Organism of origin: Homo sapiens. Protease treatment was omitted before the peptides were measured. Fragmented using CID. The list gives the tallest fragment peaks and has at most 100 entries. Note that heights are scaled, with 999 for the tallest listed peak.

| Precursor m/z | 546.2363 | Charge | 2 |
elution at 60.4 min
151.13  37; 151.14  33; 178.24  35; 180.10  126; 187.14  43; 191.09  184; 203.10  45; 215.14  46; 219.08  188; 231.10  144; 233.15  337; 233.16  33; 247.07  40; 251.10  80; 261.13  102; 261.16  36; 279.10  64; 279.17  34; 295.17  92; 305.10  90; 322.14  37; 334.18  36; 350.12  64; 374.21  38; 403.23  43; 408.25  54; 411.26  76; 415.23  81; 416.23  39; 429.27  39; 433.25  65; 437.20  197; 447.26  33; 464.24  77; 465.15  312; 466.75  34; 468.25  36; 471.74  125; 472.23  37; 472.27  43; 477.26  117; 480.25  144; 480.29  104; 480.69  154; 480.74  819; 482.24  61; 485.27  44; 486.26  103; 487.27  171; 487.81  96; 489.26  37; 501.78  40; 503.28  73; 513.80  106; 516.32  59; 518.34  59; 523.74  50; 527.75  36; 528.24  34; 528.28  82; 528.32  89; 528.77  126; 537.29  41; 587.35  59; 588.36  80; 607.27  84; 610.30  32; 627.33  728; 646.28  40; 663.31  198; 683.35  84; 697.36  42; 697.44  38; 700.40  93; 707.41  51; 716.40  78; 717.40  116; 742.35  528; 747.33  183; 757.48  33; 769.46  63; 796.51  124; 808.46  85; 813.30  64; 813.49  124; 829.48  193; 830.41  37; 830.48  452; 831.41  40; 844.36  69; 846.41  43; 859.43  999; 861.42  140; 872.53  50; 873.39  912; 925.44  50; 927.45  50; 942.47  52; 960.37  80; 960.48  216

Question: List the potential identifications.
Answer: SMMDPNHFL
Match confidence: secure

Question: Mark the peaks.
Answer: a2 191.09, b2 219.08, y2-18 261.16, y2 279.17, b3 350.12, y3 416.23, y7^2 437.20, b4 465.15, b8^2 480.69, y5-17 610.30, y5 627.33, y6 742.35, b7 813.30, y7 873.39, b8 960.37
Probably co-isolated: IM[Oxidation]LEALERV [z=2] - b2 261.13, b3 374.21, y3 403.23, y4 516.32, y5 587.35, y6 716.40, y7 829.48